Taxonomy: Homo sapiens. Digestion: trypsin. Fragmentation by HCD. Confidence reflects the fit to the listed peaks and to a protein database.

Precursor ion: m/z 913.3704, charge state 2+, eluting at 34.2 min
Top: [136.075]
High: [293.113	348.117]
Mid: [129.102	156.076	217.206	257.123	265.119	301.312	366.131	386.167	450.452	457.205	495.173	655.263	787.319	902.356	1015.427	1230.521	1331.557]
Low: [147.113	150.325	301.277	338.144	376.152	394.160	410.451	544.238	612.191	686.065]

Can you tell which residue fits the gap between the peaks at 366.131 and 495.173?
A gap of 129.042 fits glutamate (E), residue mass 129.043.

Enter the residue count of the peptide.
Residue count: 16.

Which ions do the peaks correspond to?
immonium Y (136.08); y1 (156.08); y2 (257.12); internal-YE-28 (265.12); internal-YE (293.11); b3-18 (348.12); b3 (366.13); internal-YET-18 (376.15); y3 (386.17); internal-YET (394.16); y4 (457.21); b4 (495.17); y5 (544.24); y6-17 (655.26); y7 (787.32); y8 (902.36); y9 (1015.43); y11 (1230.52); y12 (1331.56)

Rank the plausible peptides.
#1 DSYETSQLDDQSAETH, near certain, 99%

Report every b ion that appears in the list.
b3 and b4.